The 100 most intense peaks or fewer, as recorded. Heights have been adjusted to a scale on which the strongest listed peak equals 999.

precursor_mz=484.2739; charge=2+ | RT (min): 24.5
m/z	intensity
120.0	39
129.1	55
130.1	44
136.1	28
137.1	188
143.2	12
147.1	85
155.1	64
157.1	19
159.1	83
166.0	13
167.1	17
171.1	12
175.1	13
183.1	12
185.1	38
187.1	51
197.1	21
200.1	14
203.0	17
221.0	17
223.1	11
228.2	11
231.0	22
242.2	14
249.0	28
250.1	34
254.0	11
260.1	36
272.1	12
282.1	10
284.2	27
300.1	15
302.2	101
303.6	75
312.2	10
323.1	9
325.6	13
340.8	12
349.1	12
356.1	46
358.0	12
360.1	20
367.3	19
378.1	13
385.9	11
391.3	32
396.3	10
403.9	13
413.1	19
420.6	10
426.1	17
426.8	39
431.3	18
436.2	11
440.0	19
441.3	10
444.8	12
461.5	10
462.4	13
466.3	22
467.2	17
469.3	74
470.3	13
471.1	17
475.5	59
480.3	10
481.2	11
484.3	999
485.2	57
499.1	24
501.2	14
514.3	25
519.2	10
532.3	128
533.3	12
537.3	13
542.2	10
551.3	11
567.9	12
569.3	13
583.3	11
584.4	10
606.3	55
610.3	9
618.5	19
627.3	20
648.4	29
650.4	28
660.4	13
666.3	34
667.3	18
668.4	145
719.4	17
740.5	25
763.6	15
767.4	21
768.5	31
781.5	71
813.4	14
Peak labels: y1-H2O 137.1, y5 668.4, y4 532.3, y2 302.2, a2 159.1, y6 781.5, y1 155.1, precursor-H2O^2 475.5, b2 187.1, y7^2 426.8, imm(F) 120.0, b6 666.3, y6^2 391.3, b6-H2O 648.4, y5-H2O 650.4, y2-H2O 284.2, y4-H2O 514.3, b6 isotope 667.3, y3 431.3, b3 300.1, y6-H2O 763.6, b7 813.4, b5 537.3, y4 isotope 533.3, a3 272.1, b4 436.2, b5-H2O 519.2, b3-H2O 282.1
Peptide matches:
  DALK[+8.0142]TEFK[+8.0142] 99%
Elemental formula: C31[13C]12H70N6[15N]4O14; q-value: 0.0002

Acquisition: The analysed material came from Homo sapiens. The sample: strain: HEK293 Flp-In T-REx; material: whole cell lysate; medium: SILAC DMEM high glucose with 10% dialyzed FBS; time: 72 h after siRNA transfection; silac mix: TRABD siRNA versus non-targeting siRNA. Protein digestion was performed with trypsin. Tandem mass spectra were obtained on Orbitrap Ascend by means of HCD fragmentation. Fragment masses are of low resolution, good to about 0.5 m/z.